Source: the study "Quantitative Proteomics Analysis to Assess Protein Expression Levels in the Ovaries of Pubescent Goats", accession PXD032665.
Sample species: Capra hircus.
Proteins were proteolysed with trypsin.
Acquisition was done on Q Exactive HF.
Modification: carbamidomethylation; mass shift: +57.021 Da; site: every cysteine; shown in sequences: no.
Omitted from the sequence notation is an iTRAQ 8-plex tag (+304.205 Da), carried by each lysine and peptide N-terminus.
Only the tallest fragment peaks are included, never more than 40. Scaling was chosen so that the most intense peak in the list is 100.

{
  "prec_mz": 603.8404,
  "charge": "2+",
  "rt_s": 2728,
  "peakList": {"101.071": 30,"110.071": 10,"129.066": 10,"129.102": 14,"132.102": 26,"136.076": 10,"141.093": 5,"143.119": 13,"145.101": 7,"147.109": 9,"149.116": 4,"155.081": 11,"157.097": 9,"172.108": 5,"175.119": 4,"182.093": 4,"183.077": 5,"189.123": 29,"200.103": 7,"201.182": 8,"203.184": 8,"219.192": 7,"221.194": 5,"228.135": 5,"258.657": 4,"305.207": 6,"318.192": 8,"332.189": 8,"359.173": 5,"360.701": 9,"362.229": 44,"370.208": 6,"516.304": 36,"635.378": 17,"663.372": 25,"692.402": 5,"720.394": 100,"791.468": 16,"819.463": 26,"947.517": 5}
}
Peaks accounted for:
y1 132.10
y2 189.12
b1 362.23
b3 516.30
b4 663.37
b5 720.39
b6 819.46
b7 947.52
y4-H2O 370.21
a4 635.38
a5 692.40
a6 791.47
int AG 129.07
int GV-CO 129.10
int PG 155.08
int GV 157.10
int QA-CO 172.11
int QA 200.10
int VQ 228.14
imm. Q 101.07
Sequences that fit:
1. GPGFGVQAGL: confident
Mods: only the fixed ones
Chemical formula: C48[13C]7H87N14[15N]O15
Theoretical neutral mass: 1205.6711 Da
Mass error: -4.0 ppm
Intensity explained: 75%
Bonds covered: 8 of 9
Order not shown by the fragments: P2-G3